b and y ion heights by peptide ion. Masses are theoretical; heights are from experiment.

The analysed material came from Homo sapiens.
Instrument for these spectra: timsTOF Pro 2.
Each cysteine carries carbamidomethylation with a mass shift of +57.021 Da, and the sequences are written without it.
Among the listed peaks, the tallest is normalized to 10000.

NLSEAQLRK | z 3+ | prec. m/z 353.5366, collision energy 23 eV
303.214,4124[y2] 308.200,5356[y5^2] 372.722,3459[y6^2] 416.238,4880[y7^2] 416.298,3933[y3]
472.780,5356[y8^2] 544.357,3696[y4] 615.394,10000[y5] 744.436,3887[y6] 831.468,2037[y7]
944.552,4314[y8]

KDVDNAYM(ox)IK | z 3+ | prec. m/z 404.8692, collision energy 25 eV
244.129,3076[b2] 260.197,1765[y2] 343.198,3936[b3] 378.191,4434[y6^2] 407.232,10000[y3]
458.225,6201[b4] 485.239,2671[y8^2] 570.296,4614[y4] 572.267,3530[b5] 641.333,5522[y5]
643.305,5430[b6] 755.376,2534[y6] 806.368,2444[b7]

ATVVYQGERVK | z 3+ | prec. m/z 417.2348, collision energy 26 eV
358.706,4180[y6^2] 402.282,3616[y3] 440.238,6440[y7^2] 489.772,1638[y8^2] 531.325,2993[y4]
539.306,4407[y9^2] 588.346,10000[y5] 589.830,5195[y10^2] 716.405,4238[y6] 879.468,4634[y7]
978.537,3276[y8]

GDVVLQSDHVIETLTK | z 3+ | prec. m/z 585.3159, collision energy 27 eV
272.124,1805[b3] 361.245,1003[y3] 371.193,3010[b4] 462.292,2408[y4] 470.777,1572[y8^2]
484.277,1572[b5] 528.290,1740[y9^2] 571.806,3645[y10^2] 591.335,1405[y5] 612.335,1070[b6]
635.836,2241[y11^2] 646.828,1873[b12^2] 692.378,9097[y12^2] 697.352,1472[b13^2] 704.419,2207[y6]
741.912,10000[y13^2] 791.446,1840[y14^2] 803.487,1805[y7] 940.546,970[y8] 951.453,2542[b9]
1055.573,1204[y9] 1270.664,1907[y11]

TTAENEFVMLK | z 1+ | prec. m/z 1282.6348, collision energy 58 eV
490.306,6665[y4] 637.374,10000[y5] 646.268,8389[b6] 793.336,6128[b7] 880.460,4302[y7]
892.405,7310[b8] 1009.502,5376[y8] 1023.445,4517[b9] 1136.529,5591[b10] 1181.587,7310[y10]

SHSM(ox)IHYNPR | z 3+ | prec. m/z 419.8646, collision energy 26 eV
272.172,848[y2] 275.143,1697[y4^2] 312.130,1584[b3] 343.672,1853[y5^2] 355.158,1317[b6^2]
386.215,4019[y3] 400.214,1317[y6^2] 459.166,1295[b4] 517.248,2834[y8^2] 542.237,2947[b9^2]
549.278,10000[y4] 572.250,491[b5] 686.337,1830[y5] 709.309,2678[b6] 799.421,1183[y6]
1033.488,1250[y8]

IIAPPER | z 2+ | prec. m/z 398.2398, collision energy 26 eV
227.175,1135[b2] 304.162,960[y2] 401.214,2512[y3] 498.267,5464[y4] 569.304,10000[y5]
682.388,5391[y6]

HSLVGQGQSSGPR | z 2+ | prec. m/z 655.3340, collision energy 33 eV
225.098,4629[b2] 329.193,2900[y3] 338.182,3579[b3] 437.251,4814[b4] 503.257,4197[y5]
622.331,3643[b6] 631.316,3518[y6] 679.352,2469[b7] 688.337,5000[y7] 807.411,3086[b8]
816.396,4075[y8] 873.417,6665[y9] 972.486,10000[y10] 1085.570,6851[y11] 1172.602,1420[y12]

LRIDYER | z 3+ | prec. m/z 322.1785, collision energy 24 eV
270.192,4294[b2] 304.162,5386[y2] 383.277,3013[b3] 426.222,10000[y6^2] 467.225,7627[y3]
498.303,4231[b4] 582.252,6025[y4] 661.367,3911[b5] 695.336,5190[y5]